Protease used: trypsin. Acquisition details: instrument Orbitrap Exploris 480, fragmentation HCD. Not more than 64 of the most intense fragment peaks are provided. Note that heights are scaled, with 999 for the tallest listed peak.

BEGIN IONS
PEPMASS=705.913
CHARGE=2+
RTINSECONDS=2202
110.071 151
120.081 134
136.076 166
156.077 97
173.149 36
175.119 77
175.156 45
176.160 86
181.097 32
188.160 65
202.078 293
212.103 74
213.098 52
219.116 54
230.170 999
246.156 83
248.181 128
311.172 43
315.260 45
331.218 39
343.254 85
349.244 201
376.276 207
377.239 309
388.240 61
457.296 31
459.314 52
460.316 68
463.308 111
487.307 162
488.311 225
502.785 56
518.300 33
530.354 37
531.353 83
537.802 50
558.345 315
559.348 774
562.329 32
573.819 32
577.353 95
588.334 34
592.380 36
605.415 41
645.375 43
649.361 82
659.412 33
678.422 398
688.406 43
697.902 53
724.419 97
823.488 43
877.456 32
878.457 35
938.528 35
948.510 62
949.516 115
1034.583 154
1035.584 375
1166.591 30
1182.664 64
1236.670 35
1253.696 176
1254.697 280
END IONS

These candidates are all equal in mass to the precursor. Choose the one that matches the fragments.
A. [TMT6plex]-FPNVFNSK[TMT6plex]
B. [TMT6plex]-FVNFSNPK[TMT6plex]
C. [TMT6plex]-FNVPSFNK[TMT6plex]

Answer: A ([TMT6plex]-FPNVFNSK[TMT6plex]). Looking at matched b and y ions, we get 9 for A, 3 for B and 4 for C.

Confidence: 99%
Interpreted peaks:
376.276 → y1
463.308 → y2
577.353 → y3
724.419 → y4
823.488 → y5
1034.583 → y7
377.239 → b1
588.334 → b3
948.510 → b6
349.244 → a1
311.172 → internal PNV
120.081 → Imm-F
230.170 → cleaved tag